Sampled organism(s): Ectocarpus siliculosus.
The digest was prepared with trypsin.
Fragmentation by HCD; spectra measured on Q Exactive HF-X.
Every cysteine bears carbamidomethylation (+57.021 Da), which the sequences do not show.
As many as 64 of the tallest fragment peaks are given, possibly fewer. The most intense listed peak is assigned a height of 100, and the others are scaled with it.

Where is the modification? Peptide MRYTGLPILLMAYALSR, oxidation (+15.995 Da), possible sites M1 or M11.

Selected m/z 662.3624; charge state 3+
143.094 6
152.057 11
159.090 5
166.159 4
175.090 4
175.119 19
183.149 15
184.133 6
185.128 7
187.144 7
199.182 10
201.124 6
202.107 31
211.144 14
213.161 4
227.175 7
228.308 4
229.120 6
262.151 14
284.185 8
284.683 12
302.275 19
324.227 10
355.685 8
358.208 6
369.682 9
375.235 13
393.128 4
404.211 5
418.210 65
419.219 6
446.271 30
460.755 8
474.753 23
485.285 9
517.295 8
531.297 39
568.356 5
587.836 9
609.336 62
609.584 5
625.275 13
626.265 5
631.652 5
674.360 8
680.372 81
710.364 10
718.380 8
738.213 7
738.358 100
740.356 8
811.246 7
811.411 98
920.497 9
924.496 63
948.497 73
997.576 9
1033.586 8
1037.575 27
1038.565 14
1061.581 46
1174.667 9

The modified residue is M1: M(+15.99)RYTGLPILLMAYALSR. Modification at M1 explains b6 at 738.358, y7 at 811.411 and b8 at 948.497; modification at M11 does not.

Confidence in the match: almost certain
Identified fragments:
175.119: y1
183.149: int LP-CO
185.128: int AL
199.182: int IL-CO
201.124: int LS
211.144: int LP
227.175: int IL
262.151: y2
324.227: int LPI
358.208: y3-NH3
369.682: b6++
375.235: y3
418.210: b7++
446.271: y4
474.753: b8++
531.297: b9++
568.356: int PILLM
587.836: b10++
609.336: y5
625.275: b5
674.360: b6-CH4SO
680.372: y6
710.364: a6
738.358: b6
811.411: y7
920.497: a8
924.496: y8
948.497: b8
997.576: b9-CH4SO
1033.586: a9
1037.575: y9
1061.581: b9
1174.667: b10